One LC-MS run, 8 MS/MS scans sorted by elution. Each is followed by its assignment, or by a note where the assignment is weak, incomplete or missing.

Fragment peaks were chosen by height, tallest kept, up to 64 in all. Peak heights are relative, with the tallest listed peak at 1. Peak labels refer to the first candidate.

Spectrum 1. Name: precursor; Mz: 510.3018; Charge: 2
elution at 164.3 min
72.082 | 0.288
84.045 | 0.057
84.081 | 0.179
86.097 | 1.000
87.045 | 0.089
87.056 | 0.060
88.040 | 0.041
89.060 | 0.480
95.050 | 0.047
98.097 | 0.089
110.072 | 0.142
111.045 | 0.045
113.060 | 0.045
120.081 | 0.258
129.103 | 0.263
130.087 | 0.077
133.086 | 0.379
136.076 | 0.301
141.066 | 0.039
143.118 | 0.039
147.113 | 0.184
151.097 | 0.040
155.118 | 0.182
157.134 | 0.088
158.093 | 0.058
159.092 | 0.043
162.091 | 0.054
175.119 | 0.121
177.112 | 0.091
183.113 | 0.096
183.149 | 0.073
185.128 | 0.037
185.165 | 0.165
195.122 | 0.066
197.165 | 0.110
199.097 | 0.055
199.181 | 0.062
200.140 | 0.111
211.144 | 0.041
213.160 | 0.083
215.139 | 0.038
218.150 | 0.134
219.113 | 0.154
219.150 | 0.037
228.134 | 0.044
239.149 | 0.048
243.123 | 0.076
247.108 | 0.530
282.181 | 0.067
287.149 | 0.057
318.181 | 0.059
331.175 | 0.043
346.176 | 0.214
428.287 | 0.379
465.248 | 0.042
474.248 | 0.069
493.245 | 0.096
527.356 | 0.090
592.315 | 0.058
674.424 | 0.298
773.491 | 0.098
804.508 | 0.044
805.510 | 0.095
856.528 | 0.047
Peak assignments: 72.08 imm V, 84.08 imm K-NH3, 86.10 imm L/I, 120.08 imm F, 129.10 y(1)-H2O, 130.09 y(1)-NH3, 136.08 imm Y, 147.11 y(1), 157.13 int. IA-CO, 162.09 a(1), 183.15 int. PI-CO, 185.13 int. IA, 200.14 y(2)-H2O, 211.14 int. PI, 218.15 y(2), 219.11 a(2), 247.11 b(2), 282.18 int. PIA, 318.18 a(3), 346.18 b(3), 428.29 y(4), 465.25 a(4), 493.25 b(4), 527.36 y(5), 592.32 b(5), 674.42 y(6), 773.49 y(7)
Best match: [+26.0157]-YGVFVPIAK
Estimated confidence: favoured
Observed mass: 1018.589 Da

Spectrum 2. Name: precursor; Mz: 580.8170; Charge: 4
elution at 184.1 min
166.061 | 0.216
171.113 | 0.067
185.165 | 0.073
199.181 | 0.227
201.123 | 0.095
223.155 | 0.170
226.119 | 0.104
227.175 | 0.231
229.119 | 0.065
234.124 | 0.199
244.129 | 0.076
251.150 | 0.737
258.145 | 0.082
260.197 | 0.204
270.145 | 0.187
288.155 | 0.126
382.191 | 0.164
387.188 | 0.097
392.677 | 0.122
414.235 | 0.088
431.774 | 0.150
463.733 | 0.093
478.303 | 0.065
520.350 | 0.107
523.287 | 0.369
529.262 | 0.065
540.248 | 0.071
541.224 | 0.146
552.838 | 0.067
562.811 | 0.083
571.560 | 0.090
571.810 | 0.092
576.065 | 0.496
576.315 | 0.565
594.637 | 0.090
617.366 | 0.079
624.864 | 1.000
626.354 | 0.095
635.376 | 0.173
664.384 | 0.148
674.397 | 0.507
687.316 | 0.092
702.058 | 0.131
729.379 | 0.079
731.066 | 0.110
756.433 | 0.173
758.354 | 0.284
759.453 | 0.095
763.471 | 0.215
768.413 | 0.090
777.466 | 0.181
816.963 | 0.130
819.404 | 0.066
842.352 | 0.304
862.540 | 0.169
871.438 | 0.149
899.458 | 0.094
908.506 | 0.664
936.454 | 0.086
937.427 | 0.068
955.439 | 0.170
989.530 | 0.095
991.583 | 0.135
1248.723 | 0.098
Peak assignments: 171.11 int. GL, 201.12 int. DL-CO, 229.12 int. DL, 244.13 int. DK, 258.15 int. SGL, 260.20 y(2), 387.19 int. SGLE, 392.68 b(7)-H2O^2, 414.24 int. KDGL, 431.77 y(7)^2, 520.35 y(4), 541.22 b(5)-H2O, 552.84 y(9)^2, 576.07 prec-H2O^4, 576.32 prec-NH3^4, 617.37 y(5)-H2O, 624.86 y(11)^2, 635.38 y(5), 674.40 y(12)^2, 702.06 y(19)^3, 731.07 y(20)^3, 759.45 y(14)^2, 763.47 y(6), 816.96 y(15)^2, 842.35 b(8)-NH3, 862.54 y(7), 955.44 b(9)-NH3, 991.58 y(8), 1248.72 y(11)
Best match: QSDLDKDGLVSGLEVKDIFIK as its M+1 isotope
Estimated confidence: secure
Intensity explained: 50%
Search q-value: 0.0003
Observed mass: 2319.239 Da (M+1 peak)
Residues the ladder does not order: D3-K6, G8-L9, S11-G12, I18-F19, I20-K21

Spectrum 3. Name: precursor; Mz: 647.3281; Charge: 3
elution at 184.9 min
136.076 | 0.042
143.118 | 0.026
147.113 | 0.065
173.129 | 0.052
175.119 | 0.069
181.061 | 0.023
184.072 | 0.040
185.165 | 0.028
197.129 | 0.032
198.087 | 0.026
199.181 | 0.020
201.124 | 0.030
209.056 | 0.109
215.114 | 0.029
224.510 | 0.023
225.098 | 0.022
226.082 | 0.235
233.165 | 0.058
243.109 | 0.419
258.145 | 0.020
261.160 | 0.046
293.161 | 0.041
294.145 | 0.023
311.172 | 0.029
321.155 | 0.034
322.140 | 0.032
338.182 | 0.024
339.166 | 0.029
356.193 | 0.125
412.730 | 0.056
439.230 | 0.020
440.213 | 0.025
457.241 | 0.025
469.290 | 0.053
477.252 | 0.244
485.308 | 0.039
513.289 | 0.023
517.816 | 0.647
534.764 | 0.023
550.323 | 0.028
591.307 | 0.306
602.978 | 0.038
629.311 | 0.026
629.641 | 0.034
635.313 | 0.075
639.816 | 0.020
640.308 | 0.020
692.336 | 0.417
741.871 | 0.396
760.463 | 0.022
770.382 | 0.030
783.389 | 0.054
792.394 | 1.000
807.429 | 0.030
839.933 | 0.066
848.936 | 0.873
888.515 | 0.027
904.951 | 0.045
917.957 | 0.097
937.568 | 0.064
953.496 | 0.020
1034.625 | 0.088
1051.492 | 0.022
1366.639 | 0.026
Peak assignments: 173.13 int. TV-CO, 175.12 y(1), 201.12 int. TV, 215.11 a(2), 225.10 b(2)-H2O, 226.08 b(2)-NH3, 243.11 b(2), 338.18 b(3)-H2O, 339.17 b(3)-NH3, 356.19 b(3), 412.73 y(6)^2, 439.23 b(4)-H2O, 440.21 b(4)-NH3, 457.24 b(4), 477.25 y(7)^2, 513.29 y(4)-NH3, 534.76 y(8)^2, 591.31 y(9)^2, 639.82 y(10)-H2O^2, 640.31 y(10)-NH3^2, 692.34 y(11)^2, 741.87 y(12)^2, 783.39 y(13)-H2O^2, 792.39 y(13)^2, 807.43 y(6)-NH3, 839.93 y(14)-H2O^2, 848.94 y(14)^2, 953.50 y(7), 1051.49 y(8)-NH3, 1366.64 y(11)-NH3
Best match: NQLTVSDLDEFFAQRR as its M+1 isotope
Estimated confidence: secure
Intensity explained: 70%
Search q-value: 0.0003
Observed mass: 1938.962 Da (M+1 peak)
Residues the ladder does not order: N1-Q2, S6-D7, F11-R15

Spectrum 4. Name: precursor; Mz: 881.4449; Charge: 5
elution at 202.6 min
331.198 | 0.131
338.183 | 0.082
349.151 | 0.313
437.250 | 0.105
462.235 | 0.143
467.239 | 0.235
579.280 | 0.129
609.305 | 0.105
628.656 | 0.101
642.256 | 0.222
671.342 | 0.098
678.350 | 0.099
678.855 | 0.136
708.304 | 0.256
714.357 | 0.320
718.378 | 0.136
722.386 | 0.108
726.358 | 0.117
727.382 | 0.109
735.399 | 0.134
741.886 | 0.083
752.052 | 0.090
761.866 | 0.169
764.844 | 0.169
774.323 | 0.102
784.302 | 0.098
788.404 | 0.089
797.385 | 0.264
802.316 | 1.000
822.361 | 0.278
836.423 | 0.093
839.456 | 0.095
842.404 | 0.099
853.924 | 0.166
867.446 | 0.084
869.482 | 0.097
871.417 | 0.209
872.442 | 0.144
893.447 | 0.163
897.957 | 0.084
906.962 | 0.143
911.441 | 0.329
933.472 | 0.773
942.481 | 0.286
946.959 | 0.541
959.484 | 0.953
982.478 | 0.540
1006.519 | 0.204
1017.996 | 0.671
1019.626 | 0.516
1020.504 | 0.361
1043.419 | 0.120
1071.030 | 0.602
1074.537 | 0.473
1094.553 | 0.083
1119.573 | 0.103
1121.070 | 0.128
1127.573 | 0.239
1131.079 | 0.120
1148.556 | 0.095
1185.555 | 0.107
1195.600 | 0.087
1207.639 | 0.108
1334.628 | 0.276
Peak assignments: 628.66 b(17)^3, 671.34 b(18)^3, 714.36 b(19)^3, 741.89 b(13)^2, 752.05 b(20)^3, 761.87 y(13)^2, 797.39 y(14)^2, 853.92 y(15)^2, 897.96 b(16)-H2O^2, 906.96 b(16)^2, 911.44 y(16)^2, 933.47 b(17)-H2O^2, 942.48 b(17)^2, 946.96 y(17)^2, 982.48 y(18)^2, 1006.52 b(18)^2, 1018.00 y(19)^2, 1071.03 b(19)^2, 1074.54 y(20)^2, 1127.57 b(20)^2, 1131.08 y(21)^2, 1195.60 y(22)^2
Best match: ELVASHM[+15.9949]KTEQVLTTQAQEILAAADLATDDTHQLHGTIER as its M+2 isotope
Estimated confidence: probable
Intensity explained: 44%
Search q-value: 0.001
Observed mass: 4402.188 Da (M+2 peak)
Residues the ladder does not order: E1-L13, T14-Q16, T28-R40

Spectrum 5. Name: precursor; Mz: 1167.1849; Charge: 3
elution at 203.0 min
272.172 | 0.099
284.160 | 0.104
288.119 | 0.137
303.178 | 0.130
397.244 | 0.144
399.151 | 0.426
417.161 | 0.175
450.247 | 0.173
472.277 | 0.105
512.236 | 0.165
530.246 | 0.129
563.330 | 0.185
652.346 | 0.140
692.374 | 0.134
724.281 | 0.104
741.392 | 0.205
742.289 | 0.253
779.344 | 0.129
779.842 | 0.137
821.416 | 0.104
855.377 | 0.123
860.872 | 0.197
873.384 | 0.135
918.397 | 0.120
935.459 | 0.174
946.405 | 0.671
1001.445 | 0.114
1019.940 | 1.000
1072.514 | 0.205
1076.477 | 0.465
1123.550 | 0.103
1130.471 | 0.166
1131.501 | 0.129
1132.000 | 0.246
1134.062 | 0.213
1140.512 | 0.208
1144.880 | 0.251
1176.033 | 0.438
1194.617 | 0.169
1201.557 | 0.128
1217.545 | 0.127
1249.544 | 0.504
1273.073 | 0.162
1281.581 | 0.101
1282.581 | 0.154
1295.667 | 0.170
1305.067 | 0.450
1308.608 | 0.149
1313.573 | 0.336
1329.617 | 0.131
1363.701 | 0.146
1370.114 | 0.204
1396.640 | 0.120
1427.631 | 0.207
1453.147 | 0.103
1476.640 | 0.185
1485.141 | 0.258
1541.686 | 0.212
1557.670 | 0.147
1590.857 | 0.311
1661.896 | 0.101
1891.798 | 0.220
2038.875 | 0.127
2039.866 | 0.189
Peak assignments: 288.12 b(3), 303.18 y(2), 399.15 b(4)-H2O, 417.16 b(4), 450.25 y(3), 512.24 b(5)-H2O, 530.25 b(5), 563.33 y(4), 692.37 y(5), 742.29 b(7)-H2O, 779.34 y(11)^2, 779.84 y(11)^2 13C, 821.42 y(6), 855.38 b(8)-H2O, 860.87 y(12)^2, 873.38 b(8), 935.46 y(7), 946.41 y(14)^2, 1001.45 b(9), 1019.94 y(15)^2, 1072.51 y(8), 1076.48 y(16)^2, 1130.47 b(10)-H2O, 1131.50 y(17)-H2O^2, 1132.00 y(17)-NH3^2, 1140.51 y(17)^2, 1176.03 y(18)^2, 1201.56 y(9), 1217.55 y(19)-CH4SO^2, 1249.54 y(19)^2, 1281.58 y(20)-CH4SO^2, 1305.07 y(20)-NH3^2, 1313.57 y(20)^2, 1329.62 y(10), 1370.11 y(21)^2, 1427.63 y(22)^2, 1453.15 y(23)-CH4SO^2, 1476.64 y(23)-NH3^2, 1485.14 y(23)^2, 1541.69 y(24)^2, 1557.67 y(11), 1891.80 y(14), 2038.88 y(15), 2039.87 y(15) 13C
Best match: ETGELDDLQM[+15.9949]AQIFGNYC[+125.0477]QEHNEELFQR as its M+1 isotope
Estimated confidence: secure
Intensity explained: 77%
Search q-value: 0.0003
Observed mass: 3498.533 Da (M+1 peak)
Residues the ladder does not order: E1-G3, G15-N16, Q27-R28

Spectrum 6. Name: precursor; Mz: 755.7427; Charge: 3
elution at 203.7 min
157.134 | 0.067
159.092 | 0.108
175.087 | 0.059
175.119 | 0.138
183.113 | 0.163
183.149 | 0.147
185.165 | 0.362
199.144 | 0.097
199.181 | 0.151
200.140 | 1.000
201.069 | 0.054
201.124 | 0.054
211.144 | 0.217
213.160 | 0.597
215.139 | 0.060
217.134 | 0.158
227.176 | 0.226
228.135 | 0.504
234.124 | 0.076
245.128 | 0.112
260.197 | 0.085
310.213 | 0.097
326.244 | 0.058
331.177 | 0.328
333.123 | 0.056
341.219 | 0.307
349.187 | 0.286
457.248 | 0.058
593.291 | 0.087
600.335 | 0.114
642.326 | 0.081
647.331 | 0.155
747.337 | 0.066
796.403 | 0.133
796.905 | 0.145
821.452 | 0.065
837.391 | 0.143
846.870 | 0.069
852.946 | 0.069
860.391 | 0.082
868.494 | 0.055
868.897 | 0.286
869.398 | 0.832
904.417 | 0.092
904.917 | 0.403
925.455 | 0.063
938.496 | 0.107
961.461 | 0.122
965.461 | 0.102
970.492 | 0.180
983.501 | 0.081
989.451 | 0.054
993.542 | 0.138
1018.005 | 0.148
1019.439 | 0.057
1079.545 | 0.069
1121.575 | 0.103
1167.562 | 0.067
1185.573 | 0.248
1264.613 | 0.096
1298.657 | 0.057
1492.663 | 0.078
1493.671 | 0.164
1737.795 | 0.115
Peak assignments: 159.09 imm W, 185.17 a(2), 213.16 b(2), 326.24 b(3), 593.29 y(10)^2, 647.33 y(17)^3, 938.50 y(17)-CH4SO^2, 970.49 y(17)^2, 989.45 y(8), 1167.56 y(10)-H2O, 1185.57 y(10), 1298.66 y(11)
Best match: IVLPLVM[+15.9949]NALPVM[+31.9898]LGHADWK
Estimated confidence: outside chance
Close rivals: IVLPLVM[+15.9949]NALPVMLGHADW[+31.9898]K (outside chance)
The peaks do not settle the modification site.
Observed mass: 2264.206 Da

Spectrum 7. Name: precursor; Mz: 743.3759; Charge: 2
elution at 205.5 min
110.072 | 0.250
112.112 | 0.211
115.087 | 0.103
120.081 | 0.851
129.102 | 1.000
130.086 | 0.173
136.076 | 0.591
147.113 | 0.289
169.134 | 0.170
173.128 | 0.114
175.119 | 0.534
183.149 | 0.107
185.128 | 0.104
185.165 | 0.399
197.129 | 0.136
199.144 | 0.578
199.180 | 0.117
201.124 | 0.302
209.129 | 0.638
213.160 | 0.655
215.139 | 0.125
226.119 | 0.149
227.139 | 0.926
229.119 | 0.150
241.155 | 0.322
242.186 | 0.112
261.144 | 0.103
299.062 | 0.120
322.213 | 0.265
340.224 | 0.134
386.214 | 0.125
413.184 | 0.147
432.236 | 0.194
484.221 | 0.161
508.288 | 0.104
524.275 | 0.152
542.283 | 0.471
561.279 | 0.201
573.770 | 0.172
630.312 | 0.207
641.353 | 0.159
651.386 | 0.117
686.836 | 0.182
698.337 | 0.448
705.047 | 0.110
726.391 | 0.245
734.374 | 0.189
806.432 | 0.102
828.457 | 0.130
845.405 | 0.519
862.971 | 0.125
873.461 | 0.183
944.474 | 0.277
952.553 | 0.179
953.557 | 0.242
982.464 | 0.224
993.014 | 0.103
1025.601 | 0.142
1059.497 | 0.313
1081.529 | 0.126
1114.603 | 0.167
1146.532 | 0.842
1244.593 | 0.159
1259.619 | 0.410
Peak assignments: 110.07 imm H, 112.11 a(1), 120.08 imm F, 173.13 int. SI-CO, 175.12 y(1), 199.14 a(2), 201.12 int. SI, 209.13 b(2)-H2O, 227.14 b(2), 322.21 b(3)-H2O, 340.22 b(3), 432.24 y(3), 524.28 b(5)-H2O, 542.28 b(5), 561.28 y(4), 573.77 y(9)^2, 630.31 y(10)^2, 641.35 b(6), 698.34 y(5), 734.37 prec-H2O^2, 845.41 y(6), 944.47 y(7), 1059.50 y(8), 1146.53 y(9), 1259.62 y(10)
Best match: [+26.0157]-LSISDVFHEWAR
Estimated confidence: uncertain
Observed mass: 1484.737 Da

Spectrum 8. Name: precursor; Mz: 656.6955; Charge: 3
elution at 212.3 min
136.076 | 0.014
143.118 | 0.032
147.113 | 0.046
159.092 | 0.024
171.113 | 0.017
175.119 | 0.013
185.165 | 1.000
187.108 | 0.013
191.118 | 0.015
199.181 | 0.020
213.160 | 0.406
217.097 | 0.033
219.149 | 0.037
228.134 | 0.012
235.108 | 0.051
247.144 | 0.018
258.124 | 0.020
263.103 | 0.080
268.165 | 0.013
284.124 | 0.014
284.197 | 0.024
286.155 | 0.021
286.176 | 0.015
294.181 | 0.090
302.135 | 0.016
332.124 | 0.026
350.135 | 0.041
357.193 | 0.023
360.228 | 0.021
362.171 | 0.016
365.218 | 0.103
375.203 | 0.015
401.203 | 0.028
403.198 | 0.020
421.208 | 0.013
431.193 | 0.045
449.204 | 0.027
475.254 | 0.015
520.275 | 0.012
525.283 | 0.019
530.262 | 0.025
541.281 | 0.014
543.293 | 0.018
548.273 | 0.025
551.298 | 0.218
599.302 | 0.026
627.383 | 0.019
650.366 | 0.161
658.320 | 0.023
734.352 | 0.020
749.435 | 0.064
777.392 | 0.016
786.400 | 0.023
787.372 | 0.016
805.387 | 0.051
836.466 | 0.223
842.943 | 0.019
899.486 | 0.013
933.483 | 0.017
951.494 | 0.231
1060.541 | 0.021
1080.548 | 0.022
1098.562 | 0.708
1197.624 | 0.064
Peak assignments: 143.12 a(2), 159.09 imm W, 171.11 b(2), 175.12 y(1), 284.20 b(3), 599.30 y(9)^2, 627.38 y(5), 777.39 y(12)-H2O^2, 786.40 y(12)^2, 842.94 y(13)^2, 899.49 y(14)^2, 1060.54 y(8)
Best match: GLLINFIHTNW[+31.9898]PELLR
Estimated confidence: uncertain
Observed mass: 1967.065 Da

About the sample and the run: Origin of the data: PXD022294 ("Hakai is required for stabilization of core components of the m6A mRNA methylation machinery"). The sample under study is from Drosophila melanogaster. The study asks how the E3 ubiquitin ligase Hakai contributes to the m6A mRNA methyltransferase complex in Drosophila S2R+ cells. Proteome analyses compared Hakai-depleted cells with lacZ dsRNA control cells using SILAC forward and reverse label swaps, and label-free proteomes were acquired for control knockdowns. Sample details: strain: S2R+; material: cells; genotype: control knockdown (lacZ dsRNA). Proteolytic enzyme: trypsin. Spectra from Q Exactive Plus, fragmentation method HCD.